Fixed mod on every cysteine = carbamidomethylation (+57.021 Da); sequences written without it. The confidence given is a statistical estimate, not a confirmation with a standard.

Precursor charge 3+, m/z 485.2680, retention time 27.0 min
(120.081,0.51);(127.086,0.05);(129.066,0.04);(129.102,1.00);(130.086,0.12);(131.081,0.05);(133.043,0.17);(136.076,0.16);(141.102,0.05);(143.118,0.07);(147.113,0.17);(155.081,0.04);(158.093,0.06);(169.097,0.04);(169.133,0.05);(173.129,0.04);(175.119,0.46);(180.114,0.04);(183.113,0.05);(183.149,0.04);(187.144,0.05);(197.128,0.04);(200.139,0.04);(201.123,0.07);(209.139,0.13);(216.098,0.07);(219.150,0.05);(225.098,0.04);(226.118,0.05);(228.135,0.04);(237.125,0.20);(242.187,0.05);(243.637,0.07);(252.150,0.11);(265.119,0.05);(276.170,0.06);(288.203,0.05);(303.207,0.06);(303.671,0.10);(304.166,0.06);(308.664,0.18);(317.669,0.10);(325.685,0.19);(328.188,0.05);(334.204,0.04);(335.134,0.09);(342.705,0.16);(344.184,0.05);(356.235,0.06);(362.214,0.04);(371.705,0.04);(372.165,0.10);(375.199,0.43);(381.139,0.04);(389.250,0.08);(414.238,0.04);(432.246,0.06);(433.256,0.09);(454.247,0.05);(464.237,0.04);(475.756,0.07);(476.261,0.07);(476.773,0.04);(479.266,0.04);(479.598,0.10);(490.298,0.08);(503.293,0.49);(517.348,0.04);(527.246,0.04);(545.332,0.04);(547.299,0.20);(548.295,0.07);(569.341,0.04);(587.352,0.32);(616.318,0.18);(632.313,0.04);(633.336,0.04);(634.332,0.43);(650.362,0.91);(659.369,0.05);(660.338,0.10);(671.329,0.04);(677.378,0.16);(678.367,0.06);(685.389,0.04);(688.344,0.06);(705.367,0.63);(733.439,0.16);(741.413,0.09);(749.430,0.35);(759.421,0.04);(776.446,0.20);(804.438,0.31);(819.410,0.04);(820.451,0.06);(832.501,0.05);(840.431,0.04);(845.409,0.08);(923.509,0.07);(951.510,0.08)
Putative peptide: RLYNSAVFKAER - very strong
Modifications: none; Mass error: -1.1 ppm; Backbone bonds with an ion: 8 of 11; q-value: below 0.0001; Source protein: Uncharacterized protein (LOC127362983, A0A8C4DQW5); Species: Dicentrarchus labrax; Neutral mass: 1452.782 Da
Interpreted peaks: 650.362 (y5) | 705.367 (b6) | 120.081 (immonium F) | 503.293 (y4) | 175.119 (y1) | 375.199 (y3) | 634.332 (b5) | 749.430 (y6) | 804.438 (b7) | 547.299 (b4) | 776.446 (a7) | 325.685 (y5++) | 616.318 (b5-H2O) | 308.664 (b5-H2O++) | 677.378 (a6) | 136.076 (immonium Y) | 252.150 (y4++) | 317.669 (b5++) | 479.598 (parent-NH3+++) | 433.256 (b3) | 951.510 (b8) | 476.261 (b8++) | 923.509 (a8) | 243.637 (y4-NH3++) | 688.344 (b6-NH3) | 276.170 (internal FK) | 158.093 (y1-NH3) | 344.184 (b6-H2O++) | 127.086 (b2-NH3++) | 633.336 (y5-NH3) | 479.266 (parent-H2O+++) | 200.139 (internal KA)

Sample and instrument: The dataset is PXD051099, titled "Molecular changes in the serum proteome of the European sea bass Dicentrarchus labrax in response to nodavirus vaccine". Sample: Dicentrarchus labrax. Peptides were generated by digestion with trypsin. Instrument: Orbitrap Exploris 480.